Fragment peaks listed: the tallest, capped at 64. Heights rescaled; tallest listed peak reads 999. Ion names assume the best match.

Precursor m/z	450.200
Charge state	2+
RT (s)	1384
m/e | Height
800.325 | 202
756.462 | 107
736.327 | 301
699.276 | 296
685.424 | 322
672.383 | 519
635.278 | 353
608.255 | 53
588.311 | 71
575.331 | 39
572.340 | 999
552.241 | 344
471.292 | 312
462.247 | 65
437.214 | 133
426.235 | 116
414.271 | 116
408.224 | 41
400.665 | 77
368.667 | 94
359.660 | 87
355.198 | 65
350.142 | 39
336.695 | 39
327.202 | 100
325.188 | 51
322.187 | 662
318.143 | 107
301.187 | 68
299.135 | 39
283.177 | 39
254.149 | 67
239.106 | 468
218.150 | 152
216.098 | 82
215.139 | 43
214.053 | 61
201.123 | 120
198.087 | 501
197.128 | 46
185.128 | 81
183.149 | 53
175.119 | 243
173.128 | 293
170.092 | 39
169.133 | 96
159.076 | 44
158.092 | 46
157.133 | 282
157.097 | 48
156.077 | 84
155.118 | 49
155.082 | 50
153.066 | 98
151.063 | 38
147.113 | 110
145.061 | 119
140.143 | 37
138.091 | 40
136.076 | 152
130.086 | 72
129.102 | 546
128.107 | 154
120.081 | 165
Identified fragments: 175.12 [y(1)+], 322.19 [y(2)+], 437.21 [y(3)+], 552.24 [y(4)+], 699.28 [y(5)+], 350.14 [y(5)++], 800.33 [y(6)+], 400.67 [y(6)++], 201.12 [b(2)+], 158.09 [y(1)-NH3+], 635.28 [y(5)-CH4SO+], 318.14 [y(5)-CH4SO++], 736.33 [y(6)-CH4SO+], 368.67 [y(6)-CH4SO++], 173.13 [a(2)+], 120.08 [F immonium]
Candidates, best first:
#1 VTM(+15.99)DDFR | very high, 99%
PTMs: oxidation on M3; Chemical formula: C37H58N10O14S; Monoisotopic mass: 898.3855 Da; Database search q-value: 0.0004; Source protein: Transitional endoplasmic reticulum ATPase (VCP, P55072); Protein positions: 447-453; Neutral mass: 898.385 Da; Peptide ends: one end was not made by the enzyme; Residues whose order the peaks leave open: none

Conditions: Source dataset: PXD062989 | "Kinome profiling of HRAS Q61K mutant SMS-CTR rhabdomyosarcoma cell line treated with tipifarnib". The sample is from Homo sapiens. Conditions of this sample: strain: SMS-CTR; material: rhabdomyosarcoma cell line; genotype: HRAS Q61K mutant; extract: multiplexed kinase inhibitor bead enrichment. Enzyme used for proteolysis: trypsin. Instrument = Q Exactive HF; fragmentation = HCD.